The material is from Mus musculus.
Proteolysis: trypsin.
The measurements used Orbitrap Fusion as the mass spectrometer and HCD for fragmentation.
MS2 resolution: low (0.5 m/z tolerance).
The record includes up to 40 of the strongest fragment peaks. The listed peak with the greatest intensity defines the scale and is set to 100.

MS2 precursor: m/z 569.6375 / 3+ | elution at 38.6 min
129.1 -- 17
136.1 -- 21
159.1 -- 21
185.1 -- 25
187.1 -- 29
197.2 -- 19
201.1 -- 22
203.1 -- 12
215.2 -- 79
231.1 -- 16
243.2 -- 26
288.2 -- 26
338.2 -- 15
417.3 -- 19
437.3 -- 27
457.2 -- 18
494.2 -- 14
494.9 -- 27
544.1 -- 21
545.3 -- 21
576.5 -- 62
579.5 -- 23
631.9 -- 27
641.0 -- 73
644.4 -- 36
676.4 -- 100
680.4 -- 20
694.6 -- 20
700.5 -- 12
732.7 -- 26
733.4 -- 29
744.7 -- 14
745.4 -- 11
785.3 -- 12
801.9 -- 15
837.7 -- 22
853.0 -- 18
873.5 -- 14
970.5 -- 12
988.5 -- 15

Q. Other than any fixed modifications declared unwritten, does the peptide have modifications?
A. No, there is none to report.

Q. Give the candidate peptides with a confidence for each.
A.
  EIIAEYDTQVKEIR (0.98)

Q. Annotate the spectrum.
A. imm Y at 136.1, a2 at 215.2, b2 at 243.2, y2 at 288.2, b3-H2O at 338.2, y3 at 417.3, y7(2+) at 437.3, y8(2+) at 494.9, y9(2+) at 576.5, y10-H2O(2+) at 631.9, y10(2+) at 641.0, y5 at 644.4, y11(2+) at 676.4, y12(2+) at 733.4, y7 at 873.5, y8 at 988.5

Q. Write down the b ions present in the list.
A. b2.

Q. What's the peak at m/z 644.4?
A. m/z 644.4, ion y5, the last 5 residues (VKEIR), charge 1+.